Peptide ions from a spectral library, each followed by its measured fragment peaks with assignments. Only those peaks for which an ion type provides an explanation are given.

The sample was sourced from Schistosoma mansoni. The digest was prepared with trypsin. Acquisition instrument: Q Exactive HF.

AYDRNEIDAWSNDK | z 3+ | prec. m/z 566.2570
<pre>
749.319: 999 = b6;
136.075: 968 = imm(Y);
835.359: 652 = y7;
129.102: 426 = y1-18;
463.213: 391 = y4;
159.091: 381 = imm(W);
720.321: 371 = y6;
147.113: 325 = y1;
649.295: 307 = y5;
207.112: 298 = a2;
130.086: 212 = y1-17;
376.182: 149 = y3;
977.434: 113 = b8;
515.221: 108 = int. DRNE;
620.279: 98 = b5;
262.139: 78 = y2;
235.107: 72 = b2
</pre>
Estimated confidence: 99%

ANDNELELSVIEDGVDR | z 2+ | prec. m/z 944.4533
<pre>
989.482: 999 = y9;
1231.616: 902 = y11;
1102.578: 577 = y10;
446.236: 422 = y4;
1344.702: 199 = y12;
803.391: 195 = y7;
690.307: 170 = y6;
175.119: 167 = y1;
186.087: 70 = b2
</pre>
Estimated confidence: 90%